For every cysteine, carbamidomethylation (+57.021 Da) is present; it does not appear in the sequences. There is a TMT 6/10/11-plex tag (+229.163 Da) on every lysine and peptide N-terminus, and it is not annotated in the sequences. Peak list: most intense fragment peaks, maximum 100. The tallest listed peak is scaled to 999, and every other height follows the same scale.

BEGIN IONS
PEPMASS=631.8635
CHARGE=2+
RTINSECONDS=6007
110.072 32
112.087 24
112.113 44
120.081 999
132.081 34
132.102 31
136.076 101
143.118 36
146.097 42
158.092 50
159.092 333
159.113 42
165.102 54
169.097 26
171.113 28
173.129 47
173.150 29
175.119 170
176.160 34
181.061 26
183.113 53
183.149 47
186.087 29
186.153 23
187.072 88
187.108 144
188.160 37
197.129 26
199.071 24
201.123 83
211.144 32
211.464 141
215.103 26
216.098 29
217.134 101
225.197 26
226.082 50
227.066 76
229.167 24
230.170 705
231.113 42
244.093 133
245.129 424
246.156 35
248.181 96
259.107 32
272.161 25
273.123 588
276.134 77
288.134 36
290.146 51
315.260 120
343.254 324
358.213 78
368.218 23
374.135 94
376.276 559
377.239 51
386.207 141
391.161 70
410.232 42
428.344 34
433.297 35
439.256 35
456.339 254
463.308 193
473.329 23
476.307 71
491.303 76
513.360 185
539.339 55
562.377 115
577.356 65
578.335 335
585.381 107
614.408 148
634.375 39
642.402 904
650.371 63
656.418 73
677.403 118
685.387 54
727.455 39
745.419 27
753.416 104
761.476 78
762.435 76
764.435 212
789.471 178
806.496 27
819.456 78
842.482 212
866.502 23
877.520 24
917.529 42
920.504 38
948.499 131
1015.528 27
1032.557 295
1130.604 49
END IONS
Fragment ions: 120.081 immonium F, 132.102 y1, 230.170 intact tag, 315.260 a1, 343.254 b1, 391.161 int(FQD), 428.344 a2, 456.339 b2, 513.360 b3, 614.408 a4, 642.402 b4, 761.476 a5, 789.471 b5, 917.529 b6, 1015.528 b7-17, 1032.557 b7
Interpretation: LLGEFQDVI, probability 0.99
Calculated monoisotopic mass: 1261.7121 Da | Precursor mass error: +0.3 ppm | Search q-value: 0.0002 | Observed mass: 1261.712 Da | Order not fixed by the main ion series: none

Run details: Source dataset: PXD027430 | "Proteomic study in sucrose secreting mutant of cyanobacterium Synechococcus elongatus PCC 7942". Sample species: Synechococcus elongatus PCC 7942 = FACHB-805. Experimental condition: strain: PCC 7942. The peptides come from proteins digested with trypsin. The experiment used Q Exactive HF as its mass spectrometer.